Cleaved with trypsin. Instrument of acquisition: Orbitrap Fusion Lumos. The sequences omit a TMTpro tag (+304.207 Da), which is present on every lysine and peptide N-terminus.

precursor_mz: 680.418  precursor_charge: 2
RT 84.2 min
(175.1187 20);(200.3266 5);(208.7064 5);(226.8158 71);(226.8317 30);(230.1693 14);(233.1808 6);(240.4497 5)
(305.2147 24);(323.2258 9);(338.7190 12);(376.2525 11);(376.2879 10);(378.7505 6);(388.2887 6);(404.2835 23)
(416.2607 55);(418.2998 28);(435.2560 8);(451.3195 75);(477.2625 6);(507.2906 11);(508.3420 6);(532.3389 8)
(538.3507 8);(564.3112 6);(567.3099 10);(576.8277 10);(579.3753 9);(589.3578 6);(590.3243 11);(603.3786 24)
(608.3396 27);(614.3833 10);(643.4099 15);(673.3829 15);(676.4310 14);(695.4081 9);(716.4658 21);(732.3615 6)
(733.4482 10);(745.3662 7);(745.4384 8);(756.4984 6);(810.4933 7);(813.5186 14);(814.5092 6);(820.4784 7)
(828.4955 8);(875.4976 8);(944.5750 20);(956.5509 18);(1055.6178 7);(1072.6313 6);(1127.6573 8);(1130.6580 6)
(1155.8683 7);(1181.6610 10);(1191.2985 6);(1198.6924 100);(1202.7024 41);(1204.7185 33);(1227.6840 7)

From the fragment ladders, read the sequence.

At charge 2+, a precursor m/z of 680.418 gives a neutral mass of 1358.821 Da.

Reading from the C-terminal end, the y series starts at water plus a proton (19.018):
y1 175.1187: +156.1009 = R
y3 416.2607: +241.1420 = a gap that fits L/I + Q (order open)
y? 828.4955: +412.2348 = a stretch of undetermined residues
y? 956.5509: +128.0554 = Q
Subtracting the last y ion from MH+: 403.28 = V with the terminal +304.21

b ions: N-terminus first, starting mass one proton (1.007):
b1 404.2835: +403.2762 = V with the terminal +304.21
b2 532.3389: +128.0554 = Q
b3 603.3786: +71.0397 = A
b4 716.4658: +113.0872 = L/I
b6 944.5750: +228.1092 = a gap that fits D + L/I, or E + V, or M + P (order open)
b7 1072.6313: +128.0563 = Q
Spacing between the final b ion and MH+ minus water: 269.19 = a gap that fits L/I + R (order open)

Given the precursor mass, the b ion at 1072.6313 and the y ion at 175.1187 break bonds that are 113.09 apart: L/I

What the steps support is VQAL[gap 228.1092]QLR; they leave the rest open. Any L could be I.

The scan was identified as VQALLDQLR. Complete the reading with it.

The gap of 228.1092 is LD, calculated 228.111.
The peptide's calculated mass is 1358.821 Da.

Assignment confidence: very strong, 99%
Identified fragments:
  175.1187 y1
  416.2607 y3
  828.4955 y7
  956.5509 y8
  404.2835 b1
  532.3389 b2
  603.3786 b3
  716.4658 b4
  944.5750 b6
  1072.6313 b7
  810.4933 y7-H2O
  1055.6178 b7-NH3
  376.2879 a1
  305.2147 whole tag